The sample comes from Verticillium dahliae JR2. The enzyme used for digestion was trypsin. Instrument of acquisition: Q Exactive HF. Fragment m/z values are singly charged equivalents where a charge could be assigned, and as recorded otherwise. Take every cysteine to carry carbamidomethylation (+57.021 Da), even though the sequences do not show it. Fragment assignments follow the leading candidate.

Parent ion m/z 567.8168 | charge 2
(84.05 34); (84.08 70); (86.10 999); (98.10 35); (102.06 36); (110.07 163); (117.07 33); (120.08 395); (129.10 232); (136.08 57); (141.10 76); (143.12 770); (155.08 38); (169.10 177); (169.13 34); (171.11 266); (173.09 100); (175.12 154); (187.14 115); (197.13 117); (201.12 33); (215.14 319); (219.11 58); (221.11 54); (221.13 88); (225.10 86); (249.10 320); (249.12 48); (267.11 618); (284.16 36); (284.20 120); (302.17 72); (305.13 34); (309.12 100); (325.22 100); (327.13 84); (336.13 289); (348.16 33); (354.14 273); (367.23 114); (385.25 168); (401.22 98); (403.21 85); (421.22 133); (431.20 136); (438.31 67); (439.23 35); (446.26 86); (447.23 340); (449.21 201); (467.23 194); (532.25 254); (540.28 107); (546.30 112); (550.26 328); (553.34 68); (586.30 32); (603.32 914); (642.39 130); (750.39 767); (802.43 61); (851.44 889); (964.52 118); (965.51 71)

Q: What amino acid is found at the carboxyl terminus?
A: Residue: arginine (R).

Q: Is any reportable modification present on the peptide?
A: No, none to report.

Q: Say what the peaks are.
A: 86.10 is imm. L/I, 120.08 is imm. F, 143.12 is a2, 171.11 is b2, 175.12 is y1, 187.14 is int(IT-CO), 197.13 is int(IT-H2O), 215.14 is int(IT), 221.13 is int(TF-CO), 249.12 is int(TF), 284.20 is b3, 367.23 is b4-H2O, 447.23 is y4, 546.30 is y5, 586.30 is y6-NH3, 603.32 is y6, 750.39 is y7, 851.44 is y8, 964.52 is y9

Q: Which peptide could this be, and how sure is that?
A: GIITFGVSANR
Reliability: 99%
Lower-ranked matches: nothing close

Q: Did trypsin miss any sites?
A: Count: 0.

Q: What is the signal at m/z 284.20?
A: m/z 284.20 is labelled b3, which refers to the first 3 residues (GII), charge 1+.

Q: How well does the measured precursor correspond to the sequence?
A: Calculation gives m/z 567.8169, hence an error of -0.2 ppm.

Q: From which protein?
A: Cytochrome b-c1 complex subunit 8 (BJF96_g2642, A0A2J8FS22), residues 35 to 45.